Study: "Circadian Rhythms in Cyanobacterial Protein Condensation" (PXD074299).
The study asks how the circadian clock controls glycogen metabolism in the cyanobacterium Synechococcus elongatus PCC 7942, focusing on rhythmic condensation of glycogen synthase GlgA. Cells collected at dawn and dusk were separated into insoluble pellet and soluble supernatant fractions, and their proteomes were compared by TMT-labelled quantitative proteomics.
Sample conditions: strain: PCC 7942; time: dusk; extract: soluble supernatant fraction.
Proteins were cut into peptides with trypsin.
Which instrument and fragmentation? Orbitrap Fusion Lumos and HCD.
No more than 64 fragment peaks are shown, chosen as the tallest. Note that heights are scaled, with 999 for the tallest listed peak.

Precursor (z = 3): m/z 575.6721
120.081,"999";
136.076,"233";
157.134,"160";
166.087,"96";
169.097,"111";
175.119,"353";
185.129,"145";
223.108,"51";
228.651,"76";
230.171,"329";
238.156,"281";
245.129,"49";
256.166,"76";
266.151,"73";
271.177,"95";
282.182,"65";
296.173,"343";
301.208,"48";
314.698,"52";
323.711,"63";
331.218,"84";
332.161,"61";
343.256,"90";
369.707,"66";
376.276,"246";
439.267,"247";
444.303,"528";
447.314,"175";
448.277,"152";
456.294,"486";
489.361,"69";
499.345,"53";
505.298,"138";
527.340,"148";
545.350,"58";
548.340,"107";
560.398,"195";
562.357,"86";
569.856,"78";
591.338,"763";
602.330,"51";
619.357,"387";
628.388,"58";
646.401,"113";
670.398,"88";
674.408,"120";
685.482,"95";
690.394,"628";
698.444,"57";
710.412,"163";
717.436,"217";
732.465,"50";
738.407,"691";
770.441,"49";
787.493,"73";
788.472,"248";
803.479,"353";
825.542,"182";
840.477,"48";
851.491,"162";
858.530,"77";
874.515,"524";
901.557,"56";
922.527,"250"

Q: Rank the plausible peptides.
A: (tmt)-TLM(ox)FLAIAYPALR
Posterior probability: 99%

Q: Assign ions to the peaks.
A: 175.119 y1, 456.294 y4, 228.651 y4++, 619.357 y5, 690.394 y6, 803.479 y7, 874.515 y8, 331.218 b1, 444.303 b2, 591.338 b3, 738.407 b4, 851.491 b5, 922.527 b6, 271.177 y2-NH3, 439.267 y4-NH3, 602.330 y5-NH3, 527.340 b3-CH4SO, 674.408 b4-CH4SO, 787.493 b5-CH4SO, 858.530 b6-CH4SO, 710.412 a4, 157.134 internal LA-CO, 169.097 internal PA, 185.129 internal LA, 256.166 internal AIA, 282.182 internal PAL, 332.161 internal AYP, 120.081 immonium F, 136.076 immonium Y, 230.171 cleaved tag

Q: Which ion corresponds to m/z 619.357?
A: The m/z 619.357 peak is y5, meaning the last 5 residues (YPALR), charge 1+.

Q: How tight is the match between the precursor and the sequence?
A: Error in ppm: +2.7 (calculated m/z 575.6705).

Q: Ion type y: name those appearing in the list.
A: y1, y4, y5, y6, y7 and y8.